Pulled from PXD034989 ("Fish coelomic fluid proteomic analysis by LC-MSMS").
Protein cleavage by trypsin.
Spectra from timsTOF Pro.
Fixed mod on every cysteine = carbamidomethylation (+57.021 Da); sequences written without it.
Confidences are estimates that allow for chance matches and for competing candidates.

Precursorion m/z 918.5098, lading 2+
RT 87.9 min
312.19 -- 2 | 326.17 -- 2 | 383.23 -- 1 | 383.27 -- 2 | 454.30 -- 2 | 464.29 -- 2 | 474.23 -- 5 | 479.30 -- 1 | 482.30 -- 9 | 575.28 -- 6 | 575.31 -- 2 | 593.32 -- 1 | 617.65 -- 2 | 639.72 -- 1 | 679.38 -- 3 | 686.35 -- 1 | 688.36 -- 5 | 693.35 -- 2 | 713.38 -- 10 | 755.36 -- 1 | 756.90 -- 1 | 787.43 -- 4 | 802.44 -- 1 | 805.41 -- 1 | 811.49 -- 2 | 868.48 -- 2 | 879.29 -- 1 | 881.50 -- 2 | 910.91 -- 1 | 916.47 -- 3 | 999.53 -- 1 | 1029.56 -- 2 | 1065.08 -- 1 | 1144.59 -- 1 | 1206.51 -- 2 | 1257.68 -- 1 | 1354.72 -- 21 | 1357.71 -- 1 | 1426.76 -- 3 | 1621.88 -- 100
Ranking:
1. TLPVAPLDIEVLTPDSR (confidence 99%)
Elemental formula: C82H138N20O27 | Theoretical neutral mass: 1835.0040 Da | Error: +0.6 ppm | Explained intensity: 82% | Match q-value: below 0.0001 | Protein: Angiotensinogen (agt, A0A8D0DFR4)
Assignments: b3+ at 312.19, internal PLD at 326.17, a5+ at 454.30, b5-H2O+ at 464.29, y4+ at 474.23, b5+ at 482.30, y5+ at 575.28, y6+ at 688.36, y13++ at 713.38, y7+ at 787.43, y15-H2O++ at 802.44, y8+ at 916.47, y9+ at 1029.56, y10+ at 1144.59, y11+ at 1257.68, y12+ at 1354.72, y15+ at 1621.88